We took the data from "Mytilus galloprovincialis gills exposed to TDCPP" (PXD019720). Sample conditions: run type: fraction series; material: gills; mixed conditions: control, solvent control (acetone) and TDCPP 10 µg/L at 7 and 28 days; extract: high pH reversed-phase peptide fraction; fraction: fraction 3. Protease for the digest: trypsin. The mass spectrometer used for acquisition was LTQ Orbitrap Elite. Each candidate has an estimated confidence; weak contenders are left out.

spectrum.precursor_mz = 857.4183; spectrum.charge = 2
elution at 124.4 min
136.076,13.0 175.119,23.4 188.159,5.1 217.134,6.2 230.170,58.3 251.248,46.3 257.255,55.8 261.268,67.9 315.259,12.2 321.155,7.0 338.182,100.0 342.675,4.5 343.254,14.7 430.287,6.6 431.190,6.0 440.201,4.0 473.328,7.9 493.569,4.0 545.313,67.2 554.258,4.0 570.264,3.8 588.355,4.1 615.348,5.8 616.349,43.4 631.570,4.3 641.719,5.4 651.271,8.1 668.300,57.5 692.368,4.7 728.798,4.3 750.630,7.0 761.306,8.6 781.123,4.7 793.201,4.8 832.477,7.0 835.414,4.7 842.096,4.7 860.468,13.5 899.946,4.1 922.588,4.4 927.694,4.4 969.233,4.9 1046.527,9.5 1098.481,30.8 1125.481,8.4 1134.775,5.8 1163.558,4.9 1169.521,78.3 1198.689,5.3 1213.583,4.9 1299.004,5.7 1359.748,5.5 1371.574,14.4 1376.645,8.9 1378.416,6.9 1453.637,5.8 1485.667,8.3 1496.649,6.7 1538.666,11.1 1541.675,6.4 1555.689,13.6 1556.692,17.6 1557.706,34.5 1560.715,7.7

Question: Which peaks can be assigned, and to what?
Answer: y1+ +R = 175.119 | y2+ +Y = 338.182 | y4+ +TD = 554.258 | y5+ +N = 668.300 | y9+ = 1098.481 | y10+ +A = 1169.521 | y12+ +SD = 1371.574 | b1+ +[+229.1629]-L = 343.254 | b2+ +S = 430.287 | b3+ +D = 545.313 | b4+ +A = 616.349 | b6+ +PF = 860.468 | b8+ +AD = 1046.527 | b11+ +NTD = 1376.645 | y2-NH3+ = 321.155 | y5-NH3+ = 651.271 | a1+ = 315.259 | a4+ = 588.355 | a6+ = 832.477 | int(DAPF) = 431.190 | immonium Y = 136.076 | cleaved tag = 230.170

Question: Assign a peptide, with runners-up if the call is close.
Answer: [+229.1629]-LSDAPFADNTDYR - 99%

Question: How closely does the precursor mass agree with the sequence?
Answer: We calculate m/z 857.4177, so the error is +0.7 ppm.